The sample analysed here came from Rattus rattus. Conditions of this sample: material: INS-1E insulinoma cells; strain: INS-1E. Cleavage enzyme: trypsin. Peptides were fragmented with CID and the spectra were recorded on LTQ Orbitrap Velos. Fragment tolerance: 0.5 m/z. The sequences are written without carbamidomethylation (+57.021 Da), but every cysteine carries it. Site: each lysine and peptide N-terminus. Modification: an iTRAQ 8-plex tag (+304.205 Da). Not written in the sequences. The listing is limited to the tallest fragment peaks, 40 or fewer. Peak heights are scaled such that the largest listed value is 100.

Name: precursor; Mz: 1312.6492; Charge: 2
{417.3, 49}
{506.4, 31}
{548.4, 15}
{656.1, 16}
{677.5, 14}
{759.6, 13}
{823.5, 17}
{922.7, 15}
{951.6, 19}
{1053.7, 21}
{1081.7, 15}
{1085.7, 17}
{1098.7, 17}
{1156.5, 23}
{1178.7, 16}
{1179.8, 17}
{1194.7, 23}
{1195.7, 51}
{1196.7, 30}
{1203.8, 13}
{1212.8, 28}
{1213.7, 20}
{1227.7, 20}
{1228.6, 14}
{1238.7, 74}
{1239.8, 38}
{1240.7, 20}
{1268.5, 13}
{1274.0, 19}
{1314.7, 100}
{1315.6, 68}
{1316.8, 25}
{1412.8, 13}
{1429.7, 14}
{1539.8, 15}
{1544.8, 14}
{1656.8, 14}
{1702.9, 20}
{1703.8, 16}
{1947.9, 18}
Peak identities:
ion	m/z
y(3)	417.3
y(6)	759.6
y(8)	1085.7
y(9)	1156.5
y(10)	1227.7
y(11)	1314.7
y(12)	1429.7
y(14)	1656.8
y(16)	1947.9
b(2)	548.4
b(3)	677.5
b(6)	1081.7
b(7)	1195.7
b(11)	1539.8
b(12)	1702.9
y(12)-NH3	1412.8
b(4)-NH3	823.5
b(5)-NH3	951.6
b(7)-NH3	1178.7
a(6)	1053.7
b(7) isotope	1196.7
y(10) isotope	1228.6
y(11) isotope	1315.6
b(12) isotope	1703.8
Interpretation: SREYQLNDSAAYYLNDLER
Certainty: confident, 99%
Modified residues: only the fixed ones | Chemical formula: C107[13C]7H174N31[15N]O39 | Precursor error: +0.7 ppm | Explained intensity: 62% | Bond coverage: 12 of 18 | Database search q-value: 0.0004 | Measured neutral mass: 2623.284 Da | Order not fixed by the main ion series: S1-R2, Y4-Q5, L14-D16, L17-R19